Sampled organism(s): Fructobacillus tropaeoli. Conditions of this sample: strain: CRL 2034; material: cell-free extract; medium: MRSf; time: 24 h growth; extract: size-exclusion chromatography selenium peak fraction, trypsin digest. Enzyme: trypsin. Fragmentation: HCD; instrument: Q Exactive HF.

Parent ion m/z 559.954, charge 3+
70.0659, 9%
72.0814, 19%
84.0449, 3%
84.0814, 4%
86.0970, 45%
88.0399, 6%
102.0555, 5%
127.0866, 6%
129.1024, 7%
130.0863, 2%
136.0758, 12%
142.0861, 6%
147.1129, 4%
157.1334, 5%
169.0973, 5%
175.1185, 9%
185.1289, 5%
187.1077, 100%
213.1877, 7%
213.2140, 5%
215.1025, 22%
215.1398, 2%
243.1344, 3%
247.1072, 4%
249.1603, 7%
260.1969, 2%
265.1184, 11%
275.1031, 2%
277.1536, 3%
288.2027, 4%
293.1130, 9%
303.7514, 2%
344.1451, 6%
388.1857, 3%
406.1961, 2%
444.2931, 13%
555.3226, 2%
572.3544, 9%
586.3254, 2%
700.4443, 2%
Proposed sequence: DVEYLEDNKQGVIR
Probability: 99%
Close rivals: none
Formula: C72H116N20O26 | Share of listed intensity explained: 81% | Bonds covered: 8 of 13 | Source protein: Small ribosomal subunit protein uS8 (rpsH, A0A3F3HFK0) | Protein positions: 48-61 | Neutral mass: 1676.840 Da | Residues whose order the peaks leave open: D1-V2, L5-N8, G11-V12
Ion assignments: 72.0814 [immonium V], 84.0449 [immonium E-18], 84.0814 [immonium K-17], 86.0970 [immonium L/I], 88.0399 [a1], 102.0555 [immonium E], 136.0758 [immonium Y], 175.1185 [y1], 187.1077 [a2], 215.1025 [b2], 215.1398 [internal LE-28], 243.1344 [internal LE], 249.1603 [internal YL-28], 265.1184 [internal EY-28], 275.1031 [internal EY-18], 277.1536 [internal YL], 288.2027 [y2], 293.1130 [internal EY], 344.1451 [b3], 388.1857 [internal EYL-18], 406.1961 [internal EYL], 444.2931 [y4], 555.3226 [y5-17], 572.3544 [y5], 586.3254 [y10^2], 700.4443 [y6]